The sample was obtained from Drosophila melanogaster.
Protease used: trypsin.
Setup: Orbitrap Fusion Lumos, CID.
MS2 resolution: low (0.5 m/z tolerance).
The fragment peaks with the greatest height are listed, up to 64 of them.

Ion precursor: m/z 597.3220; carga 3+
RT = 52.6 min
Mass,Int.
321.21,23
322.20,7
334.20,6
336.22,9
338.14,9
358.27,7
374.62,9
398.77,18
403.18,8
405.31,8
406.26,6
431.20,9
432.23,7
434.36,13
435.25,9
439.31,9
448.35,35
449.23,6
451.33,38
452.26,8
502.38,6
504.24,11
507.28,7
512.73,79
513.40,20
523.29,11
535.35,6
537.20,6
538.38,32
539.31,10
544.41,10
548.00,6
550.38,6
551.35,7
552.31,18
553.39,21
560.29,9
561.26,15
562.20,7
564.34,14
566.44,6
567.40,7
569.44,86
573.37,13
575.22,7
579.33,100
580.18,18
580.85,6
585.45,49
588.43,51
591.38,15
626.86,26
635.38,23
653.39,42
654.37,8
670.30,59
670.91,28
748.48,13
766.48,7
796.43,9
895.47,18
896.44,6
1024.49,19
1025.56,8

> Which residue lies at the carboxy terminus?
K, lysine.

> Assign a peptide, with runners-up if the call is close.
[TMTpro]-SM[Oxidation]QEVELDSK[TMTpro] (99%)

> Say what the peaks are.
439.31	b5-H2O^2+ or y5-H2O^2+
448.35	b5^2+ or y5^2+
451.33	y1
452.26	y1 13C
512.73	b6^2+
538.38	y2
560.29	b7-H2O^2+
569.44	b7^2+
591.38	precursor-H2O^3+
635.38	y3-H2O
653.39	y3
654.37	y3 13C
670.30	b9^2+
748.48	y4-H2O
766.48	y4
796.43	b4
895.47	y5 or b5
1024.49	b6
1025.56	b6 13C

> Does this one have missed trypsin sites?
There are none.

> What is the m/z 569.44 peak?
That peak, m/z 569.44, is b7^2+: the first 7 residues (SMQEVEL), charge 2+.

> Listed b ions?
b4, b6, b7 and b9.

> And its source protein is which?
Guanine nucleotide-binding protein-like 3 homolog (Ns1, Q8MT06), residues 304 to 313.